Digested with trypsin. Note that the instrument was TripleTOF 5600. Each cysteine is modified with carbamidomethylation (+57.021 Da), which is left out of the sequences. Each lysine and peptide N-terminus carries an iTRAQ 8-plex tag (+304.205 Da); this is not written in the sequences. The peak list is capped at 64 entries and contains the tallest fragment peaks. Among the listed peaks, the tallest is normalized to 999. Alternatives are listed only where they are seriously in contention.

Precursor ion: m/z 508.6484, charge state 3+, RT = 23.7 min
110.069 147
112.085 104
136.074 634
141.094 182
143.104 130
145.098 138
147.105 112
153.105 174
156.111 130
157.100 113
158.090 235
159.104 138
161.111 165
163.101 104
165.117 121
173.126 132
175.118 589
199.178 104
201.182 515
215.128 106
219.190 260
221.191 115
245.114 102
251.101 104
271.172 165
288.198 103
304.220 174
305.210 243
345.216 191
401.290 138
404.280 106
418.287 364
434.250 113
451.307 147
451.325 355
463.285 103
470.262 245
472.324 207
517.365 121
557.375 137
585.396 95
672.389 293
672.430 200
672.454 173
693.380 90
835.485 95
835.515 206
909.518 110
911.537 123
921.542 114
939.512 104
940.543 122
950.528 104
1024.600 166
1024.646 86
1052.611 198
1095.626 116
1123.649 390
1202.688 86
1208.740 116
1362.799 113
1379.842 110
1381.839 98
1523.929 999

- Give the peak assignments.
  {"112.085": "imm. R-NH3", "136.074": "imm. Y", "158.090": "y1-NH3", "175.118": "y1", "271.172": "y2-NH3", "288.198": "y2", "305.210": "cleaved tag", "345.216": "b3++", "401.290": "y3", "470.262": "b5++", "472.324": "y4", "557.375": "b2-NH3", "672.389": "b3-NH3", "672.430": "y6", "835.515": "y7", "939.512": "b5", "950.528": "y8", "1052.611": "b6", "1123.649": "b7"}

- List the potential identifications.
  LRDYSIAIIR (0.99)

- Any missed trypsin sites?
  1, namely after R2.

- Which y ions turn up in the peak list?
  y1, y2, y3, y4, y6, y7 and y8.

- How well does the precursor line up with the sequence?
  Using the theoretical m/z of 508.6452, one obtains an error of +6.3 ppm.